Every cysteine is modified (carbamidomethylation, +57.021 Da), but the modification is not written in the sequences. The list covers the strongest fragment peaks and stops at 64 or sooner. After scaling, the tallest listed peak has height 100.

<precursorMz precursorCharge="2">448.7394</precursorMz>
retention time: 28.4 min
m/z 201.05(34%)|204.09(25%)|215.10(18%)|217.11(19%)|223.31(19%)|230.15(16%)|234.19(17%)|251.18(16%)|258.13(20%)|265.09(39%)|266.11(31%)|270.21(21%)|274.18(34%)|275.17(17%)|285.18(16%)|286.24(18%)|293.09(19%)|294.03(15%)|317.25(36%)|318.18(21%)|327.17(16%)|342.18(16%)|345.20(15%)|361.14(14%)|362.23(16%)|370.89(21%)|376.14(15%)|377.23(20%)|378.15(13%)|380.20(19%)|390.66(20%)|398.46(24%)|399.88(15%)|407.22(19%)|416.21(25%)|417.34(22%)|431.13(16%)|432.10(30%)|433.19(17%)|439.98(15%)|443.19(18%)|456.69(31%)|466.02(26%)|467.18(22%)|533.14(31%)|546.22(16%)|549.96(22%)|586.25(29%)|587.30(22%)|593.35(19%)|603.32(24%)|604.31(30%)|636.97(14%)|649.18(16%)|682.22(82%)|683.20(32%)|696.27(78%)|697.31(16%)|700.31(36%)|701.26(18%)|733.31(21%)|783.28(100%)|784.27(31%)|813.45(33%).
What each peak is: y(2) = 204.09, y(3) = 317.25, y(4) = 432.10, y(5) = 533.14, y(6) = 696.27, y(7) = 783.28, b(2) = 201.05, y(6) isotope = 697.31, y(7) isotope = 784.27
Putative peptide: ISYTDLGK
Probability: 0.99
Next best: none found
PTMs: none | Mass error: -0.9 ppm | Explained intensity: 24% | Bond coverage: 6 of 7 | Order not shown by the fragments: G7-K8

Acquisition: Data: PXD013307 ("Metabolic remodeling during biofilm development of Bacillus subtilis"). The sample was sourced from Bacillus subtilis subsp. subtilis NCIB 3610 = ATCC 6051 = DSM 10. The sample: strain: NCIB 3610; material: pellicle biofilm cells; time: 28 h. Digestion: trypsin. Fragmented by HCD. Fragments were measured at unit resolution, so match them within 0.5 m/z.